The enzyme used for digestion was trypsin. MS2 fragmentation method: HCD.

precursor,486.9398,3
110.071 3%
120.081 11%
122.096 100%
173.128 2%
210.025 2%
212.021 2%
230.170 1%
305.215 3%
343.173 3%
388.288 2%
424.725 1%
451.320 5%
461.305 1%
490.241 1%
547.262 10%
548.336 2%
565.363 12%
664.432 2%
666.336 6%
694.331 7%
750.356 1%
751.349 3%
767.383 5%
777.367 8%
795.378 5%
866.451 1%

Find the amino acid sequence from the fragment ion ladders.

In neutral form, the 3+ precursor at m/z 486.9398 has a mass of 1457.798 Da.

y series (read from the C-terminus; start 19.018, water plus a proton):
y1 451.320: +432.302 = K(+304.21)
y2 565.363: +114.043 = N
y3 664.432: +99.069 = V
From the last y ion to the intact peptide (MH+): 794.37 = a gap that this step does not resolve

b series (read from the N-terminus; start 1.007, a proton):
b? 343.173: +342.166 = a gap (could be R + W, in either order)
b? 490.241: +147.068 = F
b? 547.262: +57.021 = G
b? 694.331: +147.069 = F
b? 795.378: +101.047 = T
Last b ion to MH+ minus water: 645.42 = a gap that this step does not resolve

The steps fix [342.166 Da]FGFTVNK(+304.21), where a mass stands for residues that they leave open.

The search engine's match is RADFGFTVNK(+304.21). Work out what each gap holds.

RAD weighs 342.165, for the gap of 342.166.
Whole peptide: calculated 1457.795 Da, measured 1457.798.

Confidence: 99%
Annotation: [(120.081, "F immonium"), (305.215, "intact tag"), (343.173, "b3"), (451.320, "y1"), (490.241, "b4"), (547.262, "b5"), (548.336, "y2-NH3"), (565.363, "y2"), (664.432, "y3"), (666.336, "a6"), (694.331, "b6"), (767.383, "a7"), (777.367, "b7-H2O"), (795.378, "b7")]